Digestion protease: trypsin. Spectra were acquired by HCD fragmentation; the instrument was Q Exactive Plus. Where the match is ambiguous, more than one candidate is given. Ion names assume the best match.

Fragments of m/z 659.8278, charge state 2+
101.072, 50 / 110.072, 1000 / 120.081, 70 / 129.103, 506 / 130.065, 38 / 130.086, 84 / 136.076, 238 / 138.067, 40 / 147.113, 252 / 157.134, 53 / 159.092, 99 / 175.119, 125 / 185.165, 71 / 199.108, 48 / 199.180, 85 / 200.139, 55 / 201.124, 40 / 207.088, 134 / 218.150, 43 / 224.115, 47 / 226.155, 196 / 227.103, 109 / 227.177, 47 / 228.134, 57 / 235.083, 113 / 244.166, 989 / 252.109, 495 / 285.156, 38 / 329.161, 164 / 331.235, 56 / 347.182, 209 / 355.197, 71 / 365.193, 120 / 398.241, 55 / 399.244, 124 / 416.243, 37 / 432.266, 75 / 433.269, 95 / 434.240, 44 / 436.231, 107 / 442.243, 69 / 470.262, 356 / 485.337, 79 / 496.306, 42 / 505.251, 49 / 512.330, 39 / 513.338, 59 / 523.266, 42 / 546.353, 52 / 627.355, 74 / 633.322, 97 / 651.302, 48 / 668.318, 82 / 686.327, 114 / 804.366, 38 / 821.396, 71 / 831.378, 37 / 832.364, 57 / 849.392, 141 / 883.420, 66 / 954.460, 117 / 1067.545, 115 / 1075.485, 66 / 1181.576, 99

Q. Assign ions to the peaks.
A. 147.113 -> y1+ +K | 244.166 -> y2+ +P | 470.262 -> y4+ +PE | 633.322 -> y5+ +Y | 883.420 -> y7+ +SY | 954.460 -> y8+ +A | 1067.545 -> y9+ +L | 1181.576 -> y10+ +N | 252.109 -> b2+ +HN | 365.193 -> b3+ +L | 436.231 -> b4+ +A | 523.266 -> b5+ +S | 686.327 -> b6+ +Y | 849.392 -> b7+ +Y | 1075.485 -> b9+ +PE | 129.103 -> y1-H2O+ | 130.086 -> y1-NH3+ | 226.155 -> y2-H2O+ | 355.197 -> y3-H2O+ | 235.083 -> b2-NH3+ | 347.182 -> b3-H2O+ | 505.251 -> b5-H2O+ | 668.318 -> b6-H2O+ | 831.378 -> b7-H2O+ | 832.364 -> b7-NH3+ | 224.115 -> a2+ | 821.396 -> a7+ | 199.108 -> internal PE-CO | 200.139 -> internal NL-CO | 227.103 -> internal PE | 228.134 -> internal NL | 110.072 -> imm H | 136.076 -> imm Y

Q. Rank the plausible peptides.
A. {"HNLASYYPEPK": "near certain"}

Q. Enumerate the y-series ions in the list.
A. y1, y2, y4, y5, y7, y8, y9 and y10.

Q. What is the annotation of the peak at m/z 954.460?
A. The peak at m/z 954.460 is y8+: the last 8 residues (ASYYPEPK), charge 1+.